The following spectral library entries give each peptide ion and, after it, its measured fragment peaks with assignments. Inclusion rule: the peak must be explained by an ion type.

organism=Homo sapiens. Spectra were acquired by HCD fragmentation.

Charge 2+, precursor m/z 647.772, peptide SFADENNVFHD
(207.114, 999) <a2>
(235.108, 434) <b2>
(1060.437, 294) <y9>
(418.173, 197) <y3>
(271.104, 177) <y2>
(120.081, 170) <immonium F>
(989.399, 163) <y8>
(745.327, 110) <y6>
(306.146, 87) <b3>
(874.371, 86) <y7>
(517.244, 75) <y4>
(285.135, 69) <int(FH)>
(631.289, 59) <y5>
(244.094, 51) <int(EN)>
(856.354, 45) <y7-H2O>
(110.072, 45) <immonium H>
(1043.415, 36) <y9-NH3>
(226.083, 34) <int(EN-H2O)>
(187.072, 31) <int(AD)>
(421.174, 28) <b4>
Confidence: confident

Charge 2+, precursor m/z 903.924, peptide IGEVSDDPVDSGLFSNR
(1091.547, 999) <y10>
(716.306, 627) <b7>
(895.424, 608) <y8>
(1409.633, 489) <y13 isotope>
(1408.638, 434) <y13>
(300.155, 398) <b3>
(399.223, 331) <b4>
(780.397, 321) <y7>
(376.193, 315) <y3>
(1206.573, 289) <y11>
(523.260, 280) <y4>
(693.368, 203) <y6>
(1321.592, 187) <y12>
(371.228, 186) <a4>
(754.857, 165) <y14++ isotope>
(894.932, 156) <p-H2O++>
(601.280, 147) <b6>
(754.354, 136) <y14++>
(286.139, 129) <int(GEV)>
(1027.452, 128) <b10>
(912.430, 116) <b9>
(171.112, 114) <b2>
(698.299, 105) <b7-H2O>
(1431.655, 101) <b14>
(847.386, 96) <y16++>
(486.254, 91) <b5>
(1284.582, 87) <b13>
(289.161, 75) <y2>
(1507.703, 68) <y14>
(229.117, 41) <int(EV)>
(636.347, 38) <y5>
(175.119, 37) <y1>
(468.246, 36) <b5-H2O>
Confidence: confident

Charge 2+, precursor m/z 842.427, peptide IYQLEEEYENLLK
(249.160, 999) <a2>
(1166.561, 963) <y9>
(1279.631, 961) <y10>
(405.212, 898) <b3>
(136.076, 830) <immonium Y>
(1037.511, 754) <y8>
(292.129, 561) <int(YQ)>
(1407.700, 500) <y11>
(695.347, 468) <y11-H2O++>
(277.154, 436) <b2>
(908.483, 404) <y7>
(779.433, 378) <y6>
(147.113, 357) <y1>
(1390.669, 313) <y11-NH3>
(487.323, 287) <y4>
(260.195, 231) <y2>
(616.372, 211) <y5>
(242.150, 125) <int(QL)>
(244.092, 121) <int(EN)>
(214.155, 114) <int(QL-CO)>
(129.102, 113) <y1-H2O>
(534.254, 95) <int(YQLE)>
Confidence: confident

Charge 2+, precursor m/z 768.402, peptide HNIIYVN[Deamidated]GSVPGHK
(438.245, 999) <y4>
(110.071, 860) <immonium H>
(252.109, 707) <b2>
(365.192, 388) <b3>
(1058.526, 296) <y10>
(347.182, 272) <b3-H2O>
(478.277, 231) <b4>
(1171.608, 213) <y11>
(681.365, 199) <y7>
(129.102, 187) <y1-H2O>
(895.453, 131) <y9>
(292.140, 123) <int(PGH)>
(796.392, 117) <y8>
(147.112, 109) <y1>
(420.234, 106) <y4-H2O>
(341.186, 99) <y7++>
(284.171, 96) <y2>
(1398.718, 90) <y13>
(1284.678, 90) <y12>
(228.134, 88) <int(NI)>
(200.139, 85) <int(NI-CO)>
(641.335, 85) <b5>
(999.479, 83) <b9>
Confidence: confident